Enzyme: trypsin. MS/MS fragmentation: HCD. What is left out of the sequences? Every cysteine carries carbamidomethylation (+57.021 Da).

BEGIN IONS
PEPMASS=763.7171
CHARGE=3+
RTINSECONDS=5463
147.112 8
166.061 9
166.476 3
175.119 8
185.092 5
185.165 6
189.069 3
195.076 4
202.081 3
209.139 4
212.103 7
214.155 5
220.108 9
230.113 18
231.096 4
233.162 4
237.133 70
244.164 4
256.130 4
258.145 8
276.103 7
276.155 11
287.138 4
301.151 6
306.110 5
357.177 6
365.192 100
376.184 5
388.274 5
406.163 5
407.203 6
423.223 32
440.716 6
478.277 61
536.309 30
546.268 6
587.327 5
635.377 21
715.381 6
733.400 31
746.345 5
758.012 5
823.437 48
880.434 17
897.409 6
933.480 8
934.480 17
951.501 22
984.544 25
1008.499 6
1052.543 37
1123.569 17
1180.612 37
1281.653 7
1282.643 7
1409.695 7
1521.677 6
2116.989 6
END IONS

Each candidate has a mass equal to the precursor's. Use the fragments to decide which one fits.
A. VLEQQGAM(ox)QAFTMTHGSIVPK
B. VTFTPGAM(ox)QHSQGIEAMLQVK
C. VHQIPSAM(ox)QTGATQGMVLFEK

Answer: C (VHQIPSAM(ox)QTGATQGMVLFEK). The b and y ions that match come to 2 for A, 2 for B and 19 for C.

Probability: 0.99
Explained peaks: 147.112 y1, 185.092 int. PS, 189.069 int. GM, 209.139 a2, 212.103 int. QT-H2O, 230.113 int. QT, 237.133 b2, 256.130 int. PSA, 258.145 y2-H2O, 276.103 int. M(ox)Q, 276.155 y2, 301.151 int. ATQ, 306.110 int. SAM(ox), 365.192 b3, 423.223 y3, 440.716 b8²⁺, 478.277 b4, 536.309 y4, 546.268 b10-H2O²⁺, 635.377 y5, 715.381 b7-H2O, 733.400 b7, 823.437 y7, 880.434 b8, 933.480 y8-H2O, 934.480 y8-NH3, 951.501 y8, 1008.499 b9, 1052.543 y9, 1123.569 y10, 1180.612 y11, 1281.653 y12, 1409.695 y13